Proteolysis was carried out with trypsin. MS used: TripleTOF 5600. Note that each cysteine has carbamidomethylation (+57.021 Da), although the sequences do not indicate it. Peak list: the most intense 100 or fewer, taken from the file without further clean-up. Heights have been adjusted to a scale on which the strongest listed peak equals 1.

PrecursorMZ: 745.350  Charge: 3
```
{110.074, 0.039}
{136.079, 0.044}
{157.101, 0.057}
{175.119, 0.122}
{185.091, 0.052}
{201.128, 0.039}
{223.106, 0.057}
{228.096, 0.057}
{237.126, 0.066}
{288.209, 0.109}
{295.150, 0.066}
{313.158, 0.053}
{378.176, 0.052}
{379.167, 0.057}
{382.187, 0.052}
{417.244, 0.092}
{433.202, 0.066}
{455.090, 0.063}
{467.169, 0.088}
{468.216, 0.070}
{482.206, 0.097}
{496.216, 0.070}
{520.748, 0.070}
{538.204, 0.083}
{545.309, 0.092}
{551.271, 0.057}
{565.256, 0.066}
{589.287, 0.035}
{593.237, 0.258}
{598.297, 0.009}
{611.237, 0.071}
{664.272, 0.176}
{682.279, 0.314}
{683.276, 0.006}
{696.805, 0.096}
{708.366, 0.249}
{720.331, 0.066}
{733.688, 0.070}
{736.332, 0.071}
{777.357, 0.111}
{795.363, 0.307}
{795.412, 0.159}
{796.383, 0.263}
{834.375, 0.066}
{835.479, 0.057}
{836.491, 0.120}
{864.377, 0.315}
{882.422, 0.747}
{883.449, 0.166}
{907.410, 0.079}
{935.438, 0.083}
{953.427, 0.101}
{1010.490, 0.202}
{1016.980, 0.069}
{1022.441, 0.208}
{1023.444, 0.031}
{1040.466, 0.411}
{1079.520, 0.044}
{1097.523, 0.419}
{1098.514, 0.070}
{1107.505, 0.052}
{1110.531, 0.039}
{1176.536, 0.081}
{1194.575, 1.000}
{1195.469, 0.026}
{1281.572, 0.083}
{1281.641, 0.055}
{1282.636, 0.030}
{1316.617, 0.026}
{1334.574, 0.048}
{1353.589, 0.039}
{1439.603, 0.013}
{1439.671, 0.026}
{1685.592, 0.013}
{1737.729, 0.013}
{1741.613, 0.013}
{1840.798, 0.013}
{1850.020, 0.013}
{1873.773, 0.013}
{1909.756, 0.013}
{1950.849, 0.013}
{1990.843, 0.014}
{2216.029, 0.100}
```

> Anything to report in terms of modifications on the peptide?
No reportable modification.

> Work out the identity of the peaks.
175.119 [y1] | 185.091 [SP internal] | 417.244 [y3] | 433.202 [y7-NH3++] | 468.216 [b10-H2O++] | 496.216 [b5] | 545.309 [y4] | 593.237 [b6-H2O] | 611.237 [b6] | 664.272 [b7-H2O] | 682.279 [b7] | 708.366 [y5] | 720.331 [b15++] | 777.357 [b8-H2O] | 795.363 [b8] | 864.377 [b9-H2O] | 882.422 [y7] | 953.427 [b10] | 1010.490 [y8] | 1022.441 [b11-H2O] | 1023.444 [b11-H2O isotope] | 1040.466 [b11] | 1079.520 [y9-H2O] | 1097.523 [y9] | 1194.575 [y10] | 1439.671 [y13]

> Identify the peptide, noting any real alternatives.
ETGHADAISASPSQSSYQELR
Certainty: 0.99